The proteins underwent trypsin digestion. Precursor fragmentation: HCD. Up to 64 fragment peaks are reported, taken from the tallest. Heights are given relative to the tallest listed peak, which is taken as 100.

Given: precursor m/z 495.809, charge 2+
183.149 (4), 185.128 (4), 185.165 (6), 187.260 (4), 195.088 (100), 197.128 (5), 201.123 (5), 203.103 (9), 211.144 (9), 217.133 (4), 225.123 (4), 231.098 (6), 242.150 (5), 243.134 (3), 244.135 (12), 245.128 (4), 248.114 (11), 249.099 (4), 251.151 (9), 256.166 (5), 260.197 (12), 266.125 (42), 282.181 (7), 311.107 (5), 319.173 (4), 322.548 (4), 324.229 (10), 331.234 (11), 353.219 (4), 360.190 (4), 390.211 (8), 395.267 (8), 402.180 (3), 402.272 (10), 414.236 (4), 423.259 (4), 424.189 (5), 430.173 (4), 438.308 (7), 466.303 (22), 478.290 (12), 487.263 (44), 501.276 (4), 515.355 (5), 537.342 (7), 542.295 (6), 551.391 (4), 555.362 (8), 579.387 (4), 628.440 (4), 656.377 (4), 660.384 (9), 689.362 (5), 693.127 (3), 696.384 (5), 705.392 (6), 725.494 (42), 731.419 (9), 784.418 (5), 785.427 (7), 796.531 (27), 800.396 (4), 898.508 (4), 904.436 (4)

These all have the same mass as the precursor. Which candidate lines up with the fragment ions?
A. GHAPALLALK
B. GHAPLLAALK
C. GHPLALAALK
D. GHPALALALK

Best fit: B
Totals of matched b and y ions: 9 for A, 11 for B, 8 for C and 8 for D.

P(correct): 0.99
Ions assigned:
* 260.197 = y2 +LK
* 331.234 = y3 +A
* 402.272 = y4 +A
* 515.355 = y5 +L
* 628.440 = y6 +L
* 725.494 = y7 +P
* 796.531 = y8 +A
* 195.088 = b2 +GH
* 266.125 = b3 +A
* 660.384 = b7
* 731.419 = b8 +A
* 248.114 = b3-H2O
* 183.149 = internal PL-CO
* 185.128 = internal LA
* 211.144 = internal PL
* 256.166 = internal LAA
* 282.181 = internal APL
* 324.229 = internal PLL
* 395.267 = internal APLL
* 466.303 = internal PLLAA
* 579.387 = internal PLLAAL
Looks chimeric with: DGKLQIELVPASGR, 3+, precursor 494.95. Ions: y3 319.173, y4 390.211, b4 414.236, y5 487.263, b5 542.295, b7 784.418